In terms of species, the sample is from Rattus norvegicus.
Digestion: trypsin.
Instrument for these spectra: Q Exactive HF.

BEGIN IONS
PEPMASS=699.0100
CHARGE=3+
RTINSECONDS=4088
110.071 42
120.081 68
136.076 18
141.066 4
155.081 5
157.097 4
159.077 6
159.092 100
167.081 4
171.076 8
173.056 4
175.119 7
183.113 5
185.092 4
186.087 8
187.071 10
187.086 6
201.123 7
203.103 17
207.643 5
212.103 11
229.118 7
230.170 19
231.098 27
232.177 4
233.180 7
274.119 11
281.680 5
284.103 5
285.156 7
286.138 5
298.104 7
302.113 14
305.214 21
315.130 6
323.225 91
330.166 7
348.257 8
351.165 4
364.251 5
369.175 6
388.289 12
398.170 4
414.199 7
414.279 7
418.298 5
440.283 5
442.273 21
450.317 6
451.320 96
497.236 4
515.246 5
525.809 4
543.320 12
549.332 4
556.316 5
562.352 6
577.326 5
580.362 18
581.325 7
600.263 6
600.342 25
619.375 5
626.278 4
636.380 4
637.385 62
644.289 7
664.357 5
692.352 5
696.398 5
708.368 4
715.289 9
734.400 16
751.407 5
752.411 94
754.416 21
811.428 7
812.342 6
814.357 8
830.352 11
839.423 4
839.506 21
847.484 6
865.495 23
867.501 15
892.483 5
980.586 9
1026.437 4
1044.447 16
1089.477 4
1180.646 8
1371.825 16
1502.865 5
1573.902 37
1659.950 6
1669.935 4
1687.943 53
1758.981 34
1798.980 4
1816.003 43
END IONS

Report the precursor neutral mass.
The expression (m/z − 1.00728) × 3 evaluates to 2094.008 Da.

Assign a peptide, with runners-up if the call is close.
TEVGQEGEVDWLDGEK[TMTpro]
Conf.: 99%

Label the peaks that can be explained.
y1 (451.320), y2 (580.362), y3 (637.385), y4 (752.411), y5 (865.495), b2 (231.098), b3 (330.166), b5 (515.246), b6 (644.289), b8 (830.352), b10 (1044.447), y2-H2O (562.352), y2-H2O++ (281.680), y3-H2O (619.375), y4-H2O (734.400), y5-H2O (847.484), b4-H2O (369.175), b5-H2O (497.236), b6-H2O (626.278), b8-H2O (812.342), b10-H2O (1026.437), a2 (203.103), VGQ internal (285.156), EVG internal (286.138), GQE internal (315.130), EVGQ internal (414.199), immonium W (159.092), tag ion (305.214)

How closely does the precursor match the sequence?
Using the theoretical m/z of 699.0099, one obtains an error of +0.2 ppm.